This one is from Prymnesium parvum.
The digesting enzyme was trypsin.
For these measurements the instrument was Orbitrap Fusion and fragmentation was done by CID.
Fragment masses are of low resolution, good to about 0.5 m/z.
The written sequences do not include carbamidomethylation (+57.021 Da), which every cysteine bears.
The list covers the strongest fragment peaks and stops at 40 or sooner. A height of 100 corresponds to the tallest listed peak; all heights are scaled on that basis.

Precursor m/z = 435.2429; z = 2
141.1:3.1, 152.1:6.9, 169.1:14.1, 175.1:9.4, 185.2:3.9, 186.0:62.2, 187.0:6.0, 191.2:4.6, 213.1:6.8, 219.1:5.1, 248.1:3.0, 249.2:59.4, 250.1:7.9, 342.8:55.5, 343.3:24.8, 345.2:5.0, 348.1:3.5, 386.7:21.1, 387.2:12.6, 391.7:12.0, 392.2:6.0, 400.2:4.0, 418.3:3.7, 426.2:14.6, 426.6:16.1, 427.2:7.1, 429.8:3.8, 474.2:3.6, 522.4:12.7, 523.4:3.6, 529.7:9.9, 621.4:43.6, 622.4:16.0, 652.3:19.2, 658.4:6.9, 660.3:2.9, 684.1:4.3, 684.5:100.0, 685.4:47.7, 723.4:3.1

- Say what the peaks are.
  * 175.1 = y1 +R
* 345.2 = y3 +IG
* 474.2 = y4 +E
* 684.5 = y6 +PL
* 342.8 = y6(2+)
* 186.0 = b2 +GQ
* 169.1 = b2-NH3
* 621.4 = b6-NH3
* 426.2 = precursor-H2O(2+)
* 622.4 = b6-NH3 iso1
* 685.4 = y6 iso1

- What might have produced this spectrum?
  {"GQPLEIGR": 0.95}

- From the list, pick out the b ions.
  b2.

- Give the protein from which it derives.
  Uncharacterized protein (AB1Y20_020885, A0AB34JUU1), residues 967 to 974.